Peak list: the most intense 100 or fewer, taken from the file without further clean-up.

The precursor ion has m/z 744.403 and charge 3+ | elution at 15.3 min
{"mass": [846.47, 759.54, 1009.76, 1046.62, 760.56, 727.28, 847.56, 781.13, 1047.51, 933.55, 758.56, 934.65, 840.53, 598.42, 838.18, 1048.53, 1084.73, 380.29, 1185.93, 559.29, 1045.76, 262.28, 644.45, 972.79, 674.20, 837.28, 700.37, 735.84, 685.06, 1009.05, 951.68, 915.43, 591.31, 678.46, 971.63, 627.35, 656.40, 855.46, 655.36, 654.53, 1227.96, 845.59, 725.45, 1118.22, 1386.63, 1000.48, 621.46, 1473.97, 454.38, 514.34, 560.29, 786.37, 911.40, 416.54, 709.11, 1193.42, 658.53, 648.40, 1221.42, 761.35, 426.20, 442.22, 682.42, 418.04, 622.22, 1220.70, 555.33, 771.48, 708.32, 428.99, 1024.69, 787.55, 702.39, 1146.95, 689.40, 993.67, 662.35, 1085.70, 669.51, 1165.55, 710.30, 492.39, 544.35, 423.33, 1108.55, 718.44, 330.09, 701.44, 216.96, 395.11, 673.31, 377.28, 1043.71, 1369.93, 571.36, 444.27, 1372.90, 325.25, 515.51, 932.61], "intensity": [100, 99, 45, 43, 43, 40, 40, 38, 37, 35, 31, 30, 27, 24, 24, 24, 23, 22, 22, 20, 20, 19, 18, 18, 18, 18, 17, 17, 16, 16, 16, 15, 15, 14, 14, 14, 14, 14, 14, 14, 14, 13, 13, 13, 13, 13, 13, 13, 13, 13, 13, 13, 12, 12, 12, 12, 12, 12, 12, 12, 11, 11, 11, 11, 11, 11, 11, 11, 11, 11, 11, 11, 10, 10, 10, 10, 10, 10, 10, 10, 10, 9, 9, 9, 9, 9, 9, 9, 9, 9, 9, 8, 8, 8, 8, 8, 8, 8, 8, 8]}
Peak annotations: [(262.28, "y2"), (377.28, "y3"), (426.20, "b4-H2O"), (444.27, "b4"), (559.29, "b5"), (591.31, "y5"), (655.36, "b6-NH3"), (837.28, "y15^2+"), (932.61, "b8"), (951.68, "y17^2+"), (1009.05, "y18^2+"), (1045.76, "b9")]
Interpretation: TLDNDIM[Oxidation]LIKLASPVTLN[Deamidated]SR 25%; else TLDN[Deamidated]DIM[Oxidation]LIKLASPVTLNSR 10%
Positional isomers that this scan does not fully resolve.
Observed mass: 2230.187 Da

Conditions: Peptides were produced with trypsin as the protease. Instrument for these spectra: LTQ Orbitrap Elite. Fragment masses are of low resolution, good to about 0.5 m/z.